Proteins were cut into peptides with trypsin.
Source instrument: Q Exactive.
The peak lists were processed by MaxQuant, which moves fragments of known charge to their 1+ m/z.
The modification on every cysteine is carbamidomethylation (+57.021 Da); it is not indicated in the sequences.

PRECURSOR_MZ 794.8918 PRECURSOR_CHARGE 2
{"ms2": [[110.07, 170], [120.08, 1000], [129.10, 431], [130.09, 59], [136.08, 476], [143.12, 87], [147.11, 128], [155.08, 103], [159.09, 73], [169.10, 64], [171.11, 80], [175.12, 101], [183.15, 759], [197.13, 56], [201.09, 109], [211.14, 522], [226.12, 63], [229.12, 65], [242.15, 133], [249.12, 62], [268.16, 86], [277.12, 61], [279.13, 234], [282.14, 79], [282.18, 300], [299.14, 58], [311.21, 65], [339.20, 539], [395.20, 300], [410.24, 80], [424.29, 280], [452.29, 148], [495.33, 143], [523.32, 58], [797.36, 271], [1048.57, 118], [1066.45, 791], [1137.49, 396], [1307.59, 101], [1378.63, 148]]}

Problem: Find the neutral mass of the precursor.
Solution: Using (m/z − 1.00728) × 2, the mass is 1587.769 Da.

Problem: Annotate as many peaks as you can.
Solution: y1 at 175.12 | y3 at 395.20 | y6 at 797.36 | y9 at 1066.45 | y10 at 1137.49 | y12 at 1307.59 | y13 at 1378.63 | b2 at 211.14 | b3 at 282.18 | b4 at 339.20 | b5 at 452.29 | b6 at 523.32 | a2 at 183.15 | a4 at 311.21 | a5 at 424.29 | a6 at 495.33 | internal GI-CO at 143.12 | internal PG at 155.08 | internal AP at 169.10 | internal GI at 171.11 | internal APG at 226.12 | internal LAG at 242.15 | imm Y at 136.08 | imm W at 159.09

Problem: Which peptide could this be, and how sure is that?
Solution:
1. PLAGIAPGDWTDYGR, confident